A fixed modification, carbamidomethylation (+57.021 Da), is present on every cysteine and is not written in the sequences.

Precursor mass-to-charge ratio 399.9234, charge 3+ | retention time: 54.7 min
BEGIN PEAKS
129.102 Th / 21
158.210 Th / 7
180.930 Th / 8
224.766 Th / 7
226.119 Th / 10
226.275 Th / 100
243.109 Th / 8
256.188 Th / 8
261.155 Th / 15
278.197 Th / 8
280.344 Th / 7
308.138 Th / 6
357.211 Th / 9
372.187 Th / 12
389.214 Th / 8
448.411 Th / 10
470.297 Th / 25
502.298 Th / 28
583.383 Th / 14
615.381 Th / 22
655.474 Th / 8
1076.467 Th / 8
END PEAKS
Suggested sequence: LKDIIILQNK [0.99]
Modified residues: none
Chemical formula: C55H100N14O15
Calculated mass: 1196.7493 Da
Mass error: -0.7 ppm
Explained intensity: 44%
Backbone bonds with an ion: 6 of 9
Protein match: Elongation factor Tu, chloroplastic (CHLRE_02g098450v5, A8I232)
Position in protein: 173-182
Species: Chlamydomonas reinhardtii
Observed mass: 1196.748 Da
Matched peaks: [(129.102, "y1-18"), (261.155, "y2"), (357.211, "b3"), (372.187, "y3-17"), (389.214, "y3"), (470.297, "b4"), (502.298, "y4"), (583.383, "b5"), (615.381, "y5")]

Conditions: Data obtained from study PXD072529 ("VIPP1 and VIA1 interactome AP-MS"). Species in the dataset: Synechocystis sp. PCC 6803 and Chlamydomonas reinhardtii. Conditions of this sample: extract: co-immunoprecipitation eluate, in-gel trypsin digest. Protease: trypsin. Fragment ions were generated by HCD.